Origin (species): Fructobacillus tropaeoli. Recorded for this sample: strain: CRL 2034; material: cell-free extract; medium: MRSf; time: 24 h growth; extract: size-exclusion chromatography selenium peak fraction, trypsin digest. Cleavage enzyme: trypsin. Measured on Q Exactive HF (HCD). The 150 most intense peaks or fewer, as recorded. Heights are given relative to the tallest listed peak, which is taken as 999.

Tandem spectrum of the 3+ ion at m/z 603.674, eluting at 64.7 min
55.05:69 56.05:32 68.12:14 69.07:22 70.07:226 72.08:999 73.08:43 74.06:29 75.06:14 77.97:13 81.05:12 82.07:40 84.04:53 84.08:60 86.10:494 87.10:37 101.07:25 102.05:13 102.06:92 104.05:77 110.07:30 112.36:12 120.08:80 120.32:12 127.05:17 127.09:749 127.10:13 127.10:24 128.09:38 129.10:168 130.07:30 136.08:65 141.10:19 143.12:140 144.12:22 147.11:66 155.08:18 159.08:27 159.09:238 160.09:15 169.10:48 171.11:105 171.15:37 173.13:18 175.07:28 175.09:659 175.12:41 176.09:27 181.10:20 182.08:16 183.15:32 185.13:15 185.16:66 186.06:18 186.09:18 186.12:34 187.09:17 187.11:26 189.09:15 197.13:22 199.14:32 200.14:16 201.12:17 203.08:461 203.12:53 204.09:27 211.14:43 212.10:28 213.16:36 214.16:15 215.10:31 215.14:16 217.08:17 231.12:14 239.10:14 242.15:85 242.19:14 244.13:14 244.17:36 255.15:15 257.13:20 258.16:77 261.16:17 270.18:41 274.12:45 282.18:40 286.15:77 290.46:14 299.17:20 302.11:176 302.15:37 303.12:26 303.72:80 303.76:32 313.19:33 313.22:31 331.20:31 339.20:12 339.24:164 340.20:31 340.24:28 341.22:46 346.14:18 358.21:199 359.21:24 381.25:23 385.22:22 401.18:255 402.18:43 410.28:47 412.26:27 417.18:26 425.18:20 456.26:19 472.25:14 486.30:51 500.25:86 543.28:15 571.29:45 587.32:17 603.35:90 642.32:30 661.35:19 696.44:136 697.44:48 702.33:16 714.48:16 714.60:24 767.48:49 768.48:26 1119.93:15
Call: AMVDWVVAAVAPLKPNK [confident, 99%]
Mods: none; Formula: C84H137N21O21S; Theoretical neutral mass: 1808.0019 Da; Organism: Fructobacillus tropaeoli; Precursor neutral mass: 1808.000 Da; Order not fixed by the main ion series: A1-M2, W5-V6, V7-V10, P12-L13
Fragment matches: 147.11: y1, 74.06: y1++, 261.16: y2, 358.21: y3, 486.30: y4, 696.44: y6, 767.48: y7, 203.08: b2, 302.15: b3, 417.18: b4, 702.33: b6, 129.10: y1-H2O, 244.13: y2-NH3, 340.20: y3-H2O, 175.09: a2, 141.10: internal AP-CO, 143.12: internal VA-CO, 169.10: internal AP, 171.11: internal VA, 171.15: internal VV-CO, 183.15: internal PL-CO, 187.11: internal VD-CO, 199.14: internal VV, 203.12: internal MV-CO, 211.14: internal PL, 212.10: internal PN, 215.10: internal VD, 231.12: internal MV, 242.15: internal VAA, 242.19: internal LK, 258.16: internal WV-CO, 270.18: internal VVA, 274.12: internal DW-CO, 282.18: internal APL, 286.15: internal WV, 302.11: internal DW, 313.19: internal AAVA, 339.24: internal PLK, 341.22: internal VVAA, 381.25: internal VAPL, 385.22: internal WVV, 401.18: internal VDW, 410.28: internal APLK, 500.25: internal VDWV, 70.07: imm(P), 72.08: imm(V), 84.08: imm(K-NH3), 86.10: imm(L/I), 104.05: imm(M), 159.09: imm(W), 73.08: imm(V) isotope, 87.10: imm(L/I) isotope, 144.12: internal VA-CO isotope, 160.09: imm(W) isotope, 176.09: a2 isotope, 204.09: b2 isotope, 303.12: internal DW isotope, 340.24: internal PLK isotope, 359.21: y3 isotope, 402.18: internal VDW isotope, 697.44: y6 isotope, 768.48: y7 isotope